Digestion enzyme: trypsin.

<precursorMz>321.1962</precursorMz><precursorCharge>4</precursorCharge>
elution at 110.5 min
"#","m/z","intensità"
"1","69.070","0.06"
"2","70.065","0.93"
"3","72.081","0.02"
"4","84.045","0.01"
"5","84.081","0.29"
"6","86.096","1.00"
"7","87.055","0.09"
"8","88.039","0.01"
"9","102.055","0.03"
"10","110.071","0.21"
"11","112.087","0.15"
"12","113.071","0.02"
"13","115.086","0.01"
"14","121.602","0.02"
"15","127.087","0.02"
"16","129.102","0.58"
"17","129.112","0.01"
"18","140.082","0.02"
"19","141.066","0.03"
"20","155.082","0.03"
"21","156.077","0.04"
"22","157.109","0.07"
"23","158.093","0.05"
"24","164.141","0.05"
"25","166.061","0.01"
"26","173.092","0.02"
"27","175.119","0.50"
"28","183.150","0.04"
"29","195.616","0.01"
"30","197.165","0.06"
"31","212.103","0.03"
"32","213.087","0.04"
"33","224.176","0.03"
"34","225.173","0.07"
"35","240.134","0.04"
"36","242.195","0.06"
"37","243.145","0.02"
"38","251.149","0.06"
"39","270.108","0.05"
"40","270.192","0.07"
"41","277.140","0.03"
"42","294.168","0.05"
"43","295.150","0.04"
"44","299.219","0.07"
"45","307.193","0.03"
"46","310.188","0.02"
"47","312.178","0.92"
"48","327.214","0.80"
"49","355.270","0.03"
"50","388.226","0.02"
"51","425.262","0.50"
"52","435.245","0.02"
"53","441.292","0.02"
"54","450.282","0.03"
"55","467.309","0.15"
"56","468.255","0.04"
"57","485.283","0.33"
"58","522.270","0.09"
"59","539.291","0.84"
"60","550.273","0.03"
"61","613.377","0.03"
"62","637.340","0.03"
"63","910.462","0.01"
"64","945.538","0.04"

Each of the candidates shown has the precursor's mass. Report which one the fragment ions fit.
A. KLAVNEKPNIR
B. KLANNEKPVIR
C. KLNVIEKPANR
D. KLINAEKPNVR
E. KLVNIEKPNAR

Option D: KLINAEKPNVR.

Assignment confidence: very strong, 99%
Peak assignments:
| m/z | ion |
|---|---|
| 70.07 | imm. P |
| 72.08 | imm. V |
| 84.05 | imm. E-H2O |
| 84.08 | imm. K-NH3 |
| 86.10 | imm. L/I |
| 87.06 | imm. N |
| 102.06 | imm. E |
| 112.09 | imm. R-NH3 |
| 129.11 | imm. R |
| 157.11 | y(1)-H2O |
| 158.09 | y(1)-NH3 |
| 175.12 | y(1) |
| 224.18 | b(2)-H2O |
| 243.15 | y(4)²⁺ |
| 307.19 | y(5)²⁺ |
| 355.27 | b(3) |
| 388.23 | y(3) |
| 468.26 | y(4)-NH3 |
| 485.28 | y(4) |
| 613.38 | y(5) |
Probably mixed in: RIGPDLHR [z=3] - b(2) 270.19, y(2) 312.18, b(3) 327.21, y(3) 425.26, b(5) 539.29, y(5) 637.34